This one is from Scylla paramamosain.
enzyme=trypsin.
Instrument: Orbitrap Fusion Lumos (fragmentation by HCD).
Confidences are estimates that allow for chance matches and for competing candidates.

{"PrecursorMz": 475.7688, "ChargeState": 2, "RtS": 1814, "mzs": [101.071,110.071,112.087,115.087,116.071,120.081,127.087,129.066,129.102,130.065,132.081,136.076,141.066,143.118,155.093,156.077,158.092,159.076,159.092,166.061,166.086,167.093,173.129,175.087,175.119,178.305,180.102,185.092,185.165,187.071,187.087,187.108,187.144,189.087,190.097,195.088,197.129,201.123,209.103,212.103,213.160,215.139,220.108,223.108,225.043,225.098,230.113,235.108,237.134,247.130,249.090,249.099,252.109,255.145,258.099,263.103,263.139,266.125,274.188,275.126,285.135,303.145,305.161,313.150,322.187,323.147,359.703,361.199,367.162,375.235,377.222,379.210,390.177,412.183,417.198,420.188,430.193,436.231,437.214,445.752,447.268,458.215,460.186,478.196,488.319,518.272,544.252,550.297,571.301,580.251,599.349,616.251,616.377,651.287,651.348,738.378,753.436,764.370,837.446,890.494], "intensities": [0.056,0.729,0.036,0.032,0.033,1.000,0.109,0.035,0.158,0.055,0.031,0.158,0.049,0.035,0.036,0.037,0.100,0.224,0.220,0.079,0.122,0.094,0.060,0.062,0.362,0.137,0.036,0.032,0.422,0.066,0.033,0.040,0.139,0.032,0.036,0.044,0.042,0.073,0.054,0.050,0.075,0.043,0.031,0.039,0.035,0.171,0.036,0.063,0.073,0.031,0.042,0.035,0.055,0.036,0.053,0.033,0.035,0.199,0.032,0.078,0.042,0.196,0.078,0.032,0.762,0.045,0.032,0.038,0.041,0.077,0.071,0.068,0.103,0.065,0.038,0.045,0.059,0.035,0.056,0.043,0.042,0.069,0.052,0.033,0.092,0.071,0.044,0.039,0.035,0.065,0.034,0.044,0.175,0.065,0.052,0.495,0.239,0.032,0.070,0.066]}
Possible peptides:
1. LVSTIDFR (very high, 99%)
Chemical formula: C43H71N11O13 | Share of listed intensity explained: 36% | Cleavages seen: 7 of 7 | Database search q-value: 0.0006 | Protein's organism: Scylla paramamosain | Neutral mass: 949.523 Da | Order taken from the database: none
Ion assignments:
112.087  Imm-R-NH3
120.081  Imm-F
158.092  y1-NH3
175.119  y1
185.165  a2
213.160  b2
305.161  y2-NH3
322.187  y2
417.198  internal STID
420.188  y3-NH3
437.214  y3
550.297  y4
651.348  y5
738.378  y6
837.446  y7